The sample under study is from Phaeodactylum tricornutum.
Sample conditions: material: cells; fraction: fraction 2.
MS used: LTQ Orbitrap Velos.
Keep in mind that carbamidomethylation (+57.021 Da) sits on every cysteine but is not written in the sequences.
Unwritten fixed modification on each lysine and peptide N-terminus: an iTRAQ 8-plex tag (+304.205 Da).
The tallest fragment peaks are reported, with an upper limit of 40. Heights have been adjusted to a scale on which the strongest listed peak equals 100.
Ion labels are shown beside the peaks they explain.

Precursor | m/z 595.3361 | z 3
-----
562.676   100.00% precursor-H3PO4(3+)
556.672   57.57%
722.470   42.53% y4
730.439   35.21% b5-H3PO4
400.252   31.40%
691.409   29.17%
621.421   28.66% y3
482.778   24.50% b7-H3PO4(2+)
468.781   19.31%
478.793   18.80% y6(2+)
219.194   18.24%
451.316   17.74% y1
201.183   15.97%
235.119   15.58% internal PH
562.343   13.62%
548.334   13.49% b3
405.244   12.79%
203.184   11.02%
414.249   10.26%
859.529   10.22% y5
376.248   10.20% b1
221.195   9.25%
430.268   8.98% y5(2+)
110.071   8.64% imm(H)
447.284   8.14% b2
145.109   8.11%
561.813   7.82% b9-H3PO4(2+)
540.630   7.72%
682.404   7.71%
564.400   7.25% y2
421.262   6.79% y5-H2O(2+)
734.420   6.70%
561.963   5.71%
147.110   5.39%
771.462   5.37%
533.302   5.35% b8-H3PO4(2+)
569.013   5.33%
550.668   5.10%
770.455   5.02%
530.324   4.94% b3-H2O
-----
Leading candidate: AATLS[+79.9663]PHTGLK
Assignment confidence: 0.98
Chemical formula: C62[13C]14H131N20[15N]2O24P
Theoretical neutral mass: 1782.9855 Da
Precursor mass error: +0.6 ppm
Cleavages seen: 9 of 10
Order not shown by the fragments: L4-S5